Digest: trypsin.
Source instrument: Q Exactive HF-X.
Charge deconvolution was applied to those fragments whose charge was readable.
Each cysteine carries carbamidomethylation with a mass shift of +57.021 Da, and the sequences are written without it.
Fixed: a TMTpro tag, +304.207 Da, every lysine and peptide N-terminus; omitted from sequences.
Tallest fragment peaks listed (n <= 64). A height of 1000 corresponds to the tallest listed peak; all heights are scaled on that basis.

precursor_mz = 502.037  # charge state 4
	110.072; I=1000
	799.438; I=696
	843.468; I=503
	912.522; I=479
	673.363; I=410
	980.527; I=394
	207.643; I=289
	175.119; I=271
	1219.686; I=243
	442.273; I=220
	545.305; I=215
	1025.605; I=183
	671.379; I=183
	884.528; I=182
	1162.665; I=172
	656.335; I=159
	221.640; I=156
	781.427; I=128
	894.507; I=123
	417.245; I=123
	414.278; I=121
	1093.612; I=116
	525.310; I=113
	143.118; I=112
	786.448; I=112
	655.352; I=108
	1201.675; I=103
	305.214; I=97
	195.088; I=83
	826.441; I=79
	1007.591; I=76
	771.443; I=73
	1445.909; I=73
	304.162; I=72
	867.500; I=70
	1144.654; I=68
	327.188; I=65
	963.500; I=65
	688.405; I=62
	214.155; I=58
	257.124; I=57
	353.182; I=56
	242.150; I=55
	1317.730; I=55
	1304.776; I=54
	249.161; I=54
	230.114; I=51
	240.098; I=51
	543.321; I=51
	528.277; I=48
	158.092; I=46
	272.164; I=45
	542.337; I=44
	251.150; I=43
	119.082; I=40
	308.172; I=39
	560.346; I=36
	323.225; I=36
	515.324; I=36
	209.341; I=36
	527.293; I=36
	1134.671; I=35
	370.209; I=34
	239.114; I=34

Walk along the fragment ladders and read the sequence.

The precursor ion at m/z 502.037 carries charge 4+, so its neutral mass is 2004.119 Da.

The y ions, taken from the C-terminus, build up from water plus a proton (19.018):
y1 175.119: +156.101 = R
y2 304.162: +129.043 = E
y3 417.245: +113.083 = L/I
y4 545.305: +128.060 = Q
y5 673.363: +128.058 = Q
y6 786.448: +113.085 = L/I
y7 843.468: +57.020 = G
y8 980.527: +137.059 = H
y9 1093.612: +113.085 = L/I
Last y ion to MH+: 911.51 = a gap, left open

Take a proton (1.007) as the start and read the b series from the N-terminus:
b1 442.273: +441.266 = H with the terminal +304.21
b2 543.321: +101.048 = T
b3 671.379: +128.058 = Q
b4 799.438: +128.059 = Q
b5 912.522: +113.084 = L/I
b6 1025.605: +113.083 = L/I
b7 1162.665: +137.060 = H
b8 1219.686: +57.021 = G

The sequence assigned to this spectrum is HTQQIIHGIQQLER, and its computed mass is 2004.119 Da. Caveat: nothing in these steps tells L from I.

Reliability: high, 99%
Peak identities: 175.119 y1, 304.162 y2, 417.245 y3, 545.305 y4, 673.363 y5, 786.448 y6, 843.468 y7, 980.527 y8, 1093.612 y9, 442.273 b1, 221.640 b1++, 543.321 b2, 272.164 b2++, 671.379 b3, 799.438 b4, 912.522 b5, 1025.605 b6, 1162.665 b7, 1219.686 b8, 158.092 y1-NH3, 527.293 y4-H2O, 528.277 y4-NH3, 655.352 y5-H2O, 656.335 y5-NH3, 826.441 y7-NH3, 963.500 y8-NH3, 1317.730 y11-NH3, 525.310 b2-H2O, 327.188 b3-H2O++, 781.427 b4-H2O, 894.507 b5-H2O, 1007.591 b6-H2O, 1144.654 b7-H2O, 1201.675 b8-H2O, 414.278 a1, 515.324 a2, 771.443 a4, 884.528 a5, 1134.671 a7, 195.088 internal HG, 214.155 internal QI-CO, 230.114 internal TQ, 242.150 internal QI, 251.150 internal IH, 257.124 internal QQ, 308.172 internal IHG, 370.209 internal QQI, 110.072 imm. H, 305.214 tag ion